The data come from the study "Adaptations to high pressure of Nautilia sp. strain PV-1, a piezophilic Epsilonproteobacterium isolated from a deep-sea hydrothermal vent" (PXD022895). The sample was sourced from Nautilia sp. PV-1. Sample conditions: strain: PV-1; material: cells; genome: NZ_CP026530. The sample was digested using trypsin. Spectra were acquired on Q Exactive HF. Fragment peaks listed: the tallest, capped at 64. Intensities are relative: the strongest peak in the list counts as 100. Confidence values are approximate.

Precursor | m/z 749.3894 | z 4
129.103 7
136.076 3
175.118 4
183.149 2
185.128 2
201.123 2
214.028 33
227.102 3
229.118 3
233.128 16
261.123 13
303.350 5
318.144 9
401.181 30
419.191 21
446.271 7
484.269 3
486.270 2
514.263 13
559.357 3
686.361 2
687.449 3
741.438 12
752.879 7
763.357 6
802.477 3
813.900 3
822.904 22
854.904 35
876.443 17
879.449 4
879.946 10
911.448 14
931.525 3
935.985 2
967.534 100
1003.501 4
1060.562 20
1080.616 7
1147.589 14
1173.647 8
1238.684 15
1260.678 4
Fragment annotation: 175.118 -> y1 +R; 446.271 -> y4 +TVA; 559.357 -> y5 +L; 687.449 -> y6 +K; 802.477 -> y7 +D; 931.525 -> y8 +E; 1147.589 -> y10 +SE; 1260.678 -> y11 +L; 752.879 -> y13++ +DE; 854.904 -> y15++ +GM[+15.9949]; 911.448 -> y16++ +L; 1003.501 -> y18++ +AI; 763.357 -> b6; 876.443 -> b7 +I; 1060.562 -> b9 +IA; 1173.647 -> b10 +I; 686.361 -> y12-H2O++; 822.904 -> y15-CH4SO++; 879.449 -> y16-CH4SO++; 486.270 -> b8-H2O++; 136.076 -> imm. Y
Top hit: YKDLQDIIAILGM[+15.9949]DELSEEDKLTVAR (0.99)
PTMs: oxidation on M13
Theoretical neutral mass: 2993.5267 Da
Error: +0.6 ppm
Bonds covered: 15 of 25
Measured neutral mass: 2993.528 Da